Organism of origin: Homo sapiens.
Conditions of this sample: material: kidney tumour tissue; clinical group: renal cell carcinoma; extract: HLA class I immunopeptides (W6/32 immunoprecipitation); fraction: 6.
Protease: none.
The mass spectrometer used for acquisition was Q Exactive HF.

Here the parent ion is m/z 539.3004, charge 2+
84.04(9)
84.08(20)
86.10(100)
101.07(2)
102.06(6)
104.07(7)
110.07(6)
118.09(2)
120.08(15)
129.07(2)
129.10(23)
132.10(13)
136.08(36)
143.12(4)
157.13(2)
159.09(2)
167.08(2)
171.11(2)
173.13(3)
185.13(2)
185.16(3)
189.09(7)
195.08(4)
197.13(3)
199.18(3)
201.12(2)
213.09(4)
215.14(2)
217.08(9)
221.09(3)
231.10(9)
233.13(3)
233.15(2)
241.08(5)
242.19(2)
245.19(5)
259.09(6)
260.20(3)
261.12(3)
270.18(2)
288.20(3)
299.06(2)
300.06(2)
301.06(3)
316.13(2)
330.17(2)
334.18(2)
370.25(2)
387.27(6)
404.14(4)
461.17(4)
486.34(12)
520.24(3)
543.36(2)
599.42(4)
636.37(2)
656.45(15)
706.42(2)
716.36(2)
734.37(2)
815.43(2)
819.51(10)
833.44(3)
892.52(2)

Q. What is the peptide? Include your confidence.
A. EEYGLVVRL
Match confidence: 99%

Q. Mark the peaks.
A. y1 132.10; y2 288.20; y3 387.27; y4 486.34; y5 599.42; y6 656.45; y7 819.51; b2 259.09; y3-NH3 370.25; b2-H2O 241.08; b3-H2O 404.14; b4-H2O 461.17; a1 102.06; a2 231.10; int(GL-CO) 143.12; int(GL) 171.11; int(YG) 221.09; int(GLV) 270.18; int(YGL) 334.18; imm(E-H2O) 84.04; imm(L/I) 86.10; imm(Y) 136.08